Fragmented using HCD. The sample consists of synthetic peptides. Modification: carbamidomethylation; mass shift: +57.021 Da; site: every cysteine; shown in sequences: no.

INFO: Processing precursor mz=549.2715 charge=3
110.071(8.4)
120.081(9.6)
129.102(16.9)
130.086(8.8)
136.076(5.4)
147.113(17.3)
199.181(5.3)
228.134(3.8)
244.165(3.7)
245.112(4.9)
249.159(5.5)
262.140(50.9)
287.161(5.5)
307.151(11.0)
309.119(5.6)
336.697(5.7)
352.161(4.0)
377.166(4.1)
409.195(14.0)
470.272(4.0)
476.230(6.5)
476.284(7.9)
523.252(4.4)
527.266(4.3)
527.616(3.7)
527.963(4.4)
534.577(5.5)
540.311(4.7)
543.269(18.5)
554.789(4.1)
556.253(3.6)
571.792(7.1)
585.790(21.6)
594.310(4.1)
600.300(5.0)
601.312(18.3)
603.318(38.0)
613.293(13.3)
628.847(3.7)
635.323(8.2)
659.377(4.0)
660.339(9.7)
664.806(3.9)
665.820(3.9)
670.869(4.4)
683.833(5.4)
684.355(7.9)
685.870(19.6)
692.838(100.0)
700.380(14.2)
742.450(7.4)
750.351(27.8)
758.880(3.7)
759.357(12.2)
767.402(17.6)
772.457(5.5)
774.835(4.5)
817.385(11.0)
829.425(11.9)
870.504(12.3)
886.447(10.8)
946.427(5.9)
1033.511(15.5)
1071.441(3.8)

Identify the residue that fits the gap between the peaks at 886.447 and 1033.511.
That is a gap of 147.064, so it matches phenylalanine (F) (residue mass 147.068).

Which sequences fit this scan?
AERIMVEGFHVDDK, probability 0.99

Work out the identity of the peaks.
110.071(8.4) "immonium H"
120.081(9.6) "immonium F"
129.102(16.9) "y_1-H2O"
130.086(8.8) "y_1-NH3"
136.076(5.4) "?"
147.113(17.3) "y_1"
199.181(5.3) "?"
228.134(3.8) "?"
244.165(3.7) "?"
245.112(4.9) "y_2-NH3"
249.159(5.5) "?"
262.140(50.9) "y_2"
287.161(5.5) "?"
307.151(11.0) "y_5 2+"
309.119(5.6) "?"
336.697(5.7) "?"
352.161(4.0) "internal HVD"
377.166(4.1) "y_3"
409.195(14.0) "y_7 2+"
470.272(4.0) "b_4"
476.230(6.5) "?"
476.284(7.9) "?"
523.252(4.4) "y_9 2+"
527.266(4.3) "?"
527.616(3.7) "?"
527.963(4.4) "?"
534.577(5.5) "?"
540.311(4.7) "?"
543.269(18.5) "p-H2O 3+"
554.789(4.1) "?"
556.253(3.6) "?"
571.792(7.1) "?"
585.790(21.6) "b_10 2+"
594.310(4.1) "?"
600.300(5.0) "?"
601.312(18.3) "b_5"
603.318(38.0) "?"
613.293(13.3) "y_5"
628.847(3.7) "?"
635.323(8.2) "b_11 2+"
659.377(4.0) "?"
660.339(9.7) "?"
664.806(3.9) "?"
665.820(3.9) "?"
670.869(4.4) "?"
683.833(5.4) "b_12-H2O 2+"
684.355(7.9) "?"
685.870(19.6) "?"
692.838(100.0) "b_12 2+"
700.380(14.2) "b_6"
742.450(7.4) "?"
750.351(27.8) "b_13 2+"
758.880(3.7) "?"
759.357(12.2) "?"
767.402(17.6) "?"
772.457(5.5) "?"
774.835(4.5) "?"
817.385(11.0) "y_7"
829.425(11.9) "b_7"
870.504(12.3) "?"
886.447(10.8) "b_8"
946.427(5.9) "y_8"
1033.511(15.5) "b_9"
1071.441(3.8) "?"

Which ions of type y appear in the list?
y1, y2, y3, y5, y7, y8 and y9.

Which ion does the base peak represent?
At m/z 692.838: b_12 2+, corresponding to the first 12 residues (AERIMVEGFHVD), charge 2+.